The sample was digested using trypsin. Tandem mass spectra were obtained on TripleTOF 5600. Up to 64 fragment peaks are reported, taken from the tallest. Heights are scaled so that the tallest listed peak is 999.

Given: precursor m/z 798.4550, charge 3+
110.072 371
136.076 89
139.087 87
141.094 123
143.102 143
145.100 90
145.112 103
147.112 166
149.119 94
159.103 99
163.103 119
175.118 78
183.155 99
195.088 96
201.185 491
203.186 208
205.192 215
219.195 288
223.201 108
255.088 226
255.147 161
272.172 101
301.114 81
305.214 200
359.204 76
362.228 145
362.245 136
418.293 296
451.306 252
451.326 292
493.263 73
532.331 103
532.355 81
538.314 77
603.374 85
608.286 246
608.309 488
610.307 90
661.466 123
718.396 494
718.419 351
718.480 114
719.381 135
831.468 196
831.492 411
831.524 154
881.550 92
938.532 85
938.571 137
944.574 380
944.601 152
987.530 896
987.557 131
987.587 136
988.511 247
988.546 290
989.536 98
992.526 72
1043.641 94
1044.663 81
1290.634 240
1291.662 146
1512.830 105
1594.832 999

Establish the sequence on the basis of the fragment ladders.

Precursor m/z 798.4550 at 3+ works out to 2392.343 Da neutral mass.

Reading from the C-terminal end, the y series starts at water plus a proton (19.018):
y1 451.326: +432.308 = K(+304.21)
y3 661.466: +210.140 = possibly L/I + P
y4 718.480: +57.014 = G
y5 881.550: +163.070 = Y
y6 938.571: +57.021 = G
Step from the final y ion to the whole peptide (MH+): 1454.78 = a stretch that the mass alone does not identify

b ladder from the N-terminus, baseline proton = 1.007:
b1 418.293: +417.286 = L/I with the terminal +304.21
b2 532.331: +114.038 = N
b3 603.374: +71.043 = A
b4 718.396: +115.022 = D
b5 831.492: +113.096 = L/I
b6 944.574: +113.082 = L/I
b7 1043.641: +99.067 = V
b ion 1512.830: +469.189 = a stretch that the mass alone does not identify

From b 1043.641, y 938.571 and the neutral mass: 412.15 = a stretch that the mass alone does not identify

Result: [iTRAQ8plex]-LNADLLV[gap 412.15]GYG[gap 210.140]K[iTRAQ8plex], incomplete where a mass is shown. Mass does not tell L from I, so L stands for either.

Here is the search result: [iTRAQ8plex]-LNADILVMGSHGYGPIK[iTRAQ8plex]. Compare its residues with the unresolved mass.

412.15 Da is MGSH, whose residues add up to 412.153.
210.140 Da is PI, whose residues add up to 210.137.
The peptide's calculated mass is 2392.340 Da.

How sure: very strong, 99%
Interpreted peaks: 110.072 [imm. H], 136.076 [imm. Y], 301.114 [int. NAD], 305.214 [intact tag], 418.293 [b1], 451.326 [y1], 532.331 [b2], 538.314 [y7^2+], 603.374 [b3], 661.466 [y3], 718.396 [b4], 718.480 [y4], 719.381 [b11-H2O^2+], 831.492 [b5], 881.550 [y5], 938.571 [y6], 944.574 [b6], 988.546 [y16^2+], 1043.641 [b7], 1512.830 [b12]